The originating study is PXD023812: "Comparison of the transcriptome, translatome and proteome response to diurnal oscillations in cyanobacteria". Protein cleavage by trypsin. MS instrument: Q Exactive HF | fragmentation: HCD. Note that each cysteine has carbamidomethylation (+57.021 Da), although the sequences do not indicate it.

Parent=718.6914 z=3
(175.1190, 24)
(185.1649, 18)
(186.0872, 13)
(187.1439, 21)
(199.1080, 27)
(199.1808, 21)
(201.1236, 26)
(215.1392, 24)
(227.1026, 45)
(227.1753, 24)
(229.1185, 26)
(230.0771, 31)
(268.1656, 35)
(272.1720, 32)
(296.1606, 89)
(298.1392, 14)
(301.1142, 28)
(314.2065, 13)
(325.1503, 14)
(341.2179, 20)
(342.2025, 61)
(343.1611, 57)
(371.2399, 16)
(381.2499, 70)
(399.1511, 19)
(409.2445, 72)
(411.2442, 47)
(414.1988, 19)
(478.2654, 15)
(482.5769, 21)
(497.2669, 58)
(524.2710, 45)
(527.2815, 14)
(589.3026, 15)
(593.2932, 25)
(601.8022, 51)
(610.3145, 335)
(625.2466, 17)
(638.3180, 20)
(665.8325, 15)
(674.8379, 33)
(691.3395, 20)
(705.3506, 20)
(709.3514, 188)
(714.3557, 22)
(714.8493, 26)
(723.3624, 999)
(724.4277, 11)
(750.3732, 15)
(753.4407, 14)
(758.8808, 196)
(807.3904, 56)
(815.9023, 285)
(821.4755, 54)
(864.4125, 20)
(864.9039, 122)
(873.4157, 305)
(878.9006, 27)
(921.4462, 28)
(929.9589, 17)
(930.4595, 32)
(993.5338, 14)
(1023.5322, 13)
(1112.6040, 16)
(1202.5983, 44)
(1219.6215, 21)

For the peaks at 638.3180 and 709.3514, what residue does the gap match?
The observed gap, 71.0334, agrees with the residue mass of alanine (A), 71.0371.

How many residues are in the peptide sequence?
A total of 19 residues.

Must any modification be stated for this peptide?
Yes. Modification list: cyclisation to pyroglutamate on the N-terminus.

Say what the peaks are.
y1 +R = 175.1190 | y2 +P = 272.1720 | y3 +V = 371.2399 | y6 +FFR = 821.4755 | y6++ = 411.2442 | y8 +GD = 993.5338 | y8++ = 497.2669 | y10 +PE = 1219.6215 | y10++ = 610.3145 | y11++ +E = 674.8379 | y12++ +P = 723.3624 | y13++ +A = 758.8808 | y14++ +N = 815.9023 | y15++ +D = 873.4157 | y16++ +L = 929.9589 | b3 +(pyro)-QAL = 296.1606 | b4 +L = 409.2445 | b5 +D = 524.2710 | b6 +N = 638.3180 | b7 +A = 709.3514 | y10-NH3 = 1202.5983 | y10-NH3++ = 601.8022 | y11-H2O++ = 665.8325 | y12-H2O++ = 714.3557 | y12-NH3++ = 714.8493 | y13-NH3++ = 750.3732 | y14-NH3++ = 807.3904 | y15-H2O++ = 864.4125 | y15-NH3++ = 864.9039 | y16-NH3++ = 921.4462 | b7-H2O = 691.3395 | a3 = 268.1656 | a4 = 381.2499 | int. NA = 186.0872 | int. PE-CO = 199.1080 | int. LL-CO = 199.1808 | int. LD-CO = 201.1236 | int. PE = 227.1026 | int. LL = 227.1753 | int. LD = 229.1185 | int. DN = 230.0771 | int. APE = 298.1392 | int. DNA = 301.1142 | int. LLD = 342.2025 | int. LDN = 343.1611 | int. PEGD = 399.1511 | int. LDNA = 414.1988 | int. PEPEGD = 625.2466 | y16++ isotope = 930.4595

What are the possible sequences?
(pyro)-QALLDNAPEPEGDFFRVPR
Est. probability: 0.99
Could also be: none found

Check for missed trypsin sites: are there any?
1, namely after R16.